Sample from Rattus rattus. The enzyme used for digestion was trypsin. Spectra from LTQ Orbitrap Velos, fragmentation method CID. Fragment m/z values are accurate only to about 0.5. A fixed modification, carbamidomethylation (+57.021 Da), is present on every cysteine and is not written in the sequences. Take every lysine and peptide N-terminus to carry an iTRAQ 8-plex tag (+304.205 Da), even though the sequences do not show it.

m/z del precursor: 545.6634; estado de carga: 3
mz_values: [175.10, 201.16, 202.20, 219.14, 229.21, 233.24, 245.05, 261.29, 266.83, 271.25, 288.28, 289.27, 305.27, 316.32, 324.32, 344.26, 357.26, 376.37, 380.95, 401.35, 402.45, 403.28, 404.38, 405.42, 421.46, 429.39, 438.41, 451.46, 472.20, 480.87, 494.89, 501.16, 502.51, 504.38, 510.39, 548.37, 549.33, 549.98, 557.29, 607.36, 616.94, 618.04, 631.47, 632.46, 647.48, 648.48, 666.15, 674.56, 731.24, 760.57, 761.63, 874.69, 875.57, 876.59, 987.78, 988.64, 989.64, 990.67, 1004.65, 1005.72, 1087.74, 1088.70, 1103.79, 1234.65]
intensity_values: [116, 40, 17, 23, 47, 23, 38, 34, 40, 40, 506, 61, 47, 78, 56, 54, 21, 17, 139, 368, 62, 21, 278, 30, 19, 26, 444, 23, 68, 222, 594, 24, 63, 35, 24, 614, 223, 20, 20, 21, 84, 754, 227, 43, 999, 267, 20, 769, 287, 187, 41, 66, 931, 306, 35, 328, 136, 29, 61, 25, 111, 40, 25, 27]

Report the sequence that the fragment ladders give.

The precursor sits at m/z 545.6634 with charge 3+, so the neutral mass is 1633.968 Da.

y series | from C-terminus | start H2O + H+ (19.018):
y1 175.10: +156.08 = R
y2 288.28: +113.18 = L/I
y3 401.35: +113.07 = L/I
y4 548.37: +147.02 = F
y5 647.48: +99.11 = V
y? 1004.65: +357.17 = unidentified residues
y? 1103.79: +99.14 = V
The whole peptide (MH+) lies 531.19 above the last y ion, matching possibly A + R, or L/I + N, or Q + V, after taking off the terminal +304.21

b-ion ladder, read starting at the N-terminus, from a single proton (1.007):
b1 404.38: +403.37 = V with the terminal +304.21
b3 631.47: +227.09 = possibly A + R, or L/I + N, or Q + V
b? 988.64: +357.17 = unidentified residues
b? 1087.74: +99.10 = V
b? 1234.65: +146.91 = F
Delta mass, final b ion to full peptide (MH+ minus water): 382.32 = unidentified residues

The complement of y 1103.79 lies 127.81 from b 404.38: Q

Sequence with mass gaps: VQV<gap 357.17>VFLLR. Read L as L or I.

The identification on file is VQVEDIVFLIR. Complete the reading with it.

Gap 357.17 -> EDI (357.154)
Total: 1633.971 Da calculated, 1633.968 Da from the precursor.

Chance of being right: 99%
Peak assignments: 647.48 -> y5, 875.57 -> y7 or b5, 674.56 -> b9^2, 618.04 -> b8^2, 548.37 -> y4, 494.89 -> b6^2, 288.28 -> y2, 438.41 -> b5^2 or y7^2, 401.35 -> y3, 988.64 -> b6, 731.24 -> b10^2, 404.38 -> b1, 648.48 -> y5 13C, 631.47 -> b3, 549.33 -> y4 13C, 760.57 -> y6 or b4, 380.95 -> y6^2, 989.64 -> b6 13C, 175.10 -> y1, 1087.74 -> b7, 402.45 -> y3 13C, 1004.65 -> y8, 324.32 -> y5^2, 632.46 -> b3 13C, 271.25 -> y2-NH3, 1088.70 -> b7 13C, 504.38 -> a2, 405.42 -> b1 13C, 1234.65 -> b8, 1005.72 -> y8 13C, 1103.79 -> y9, 376.37 -> a1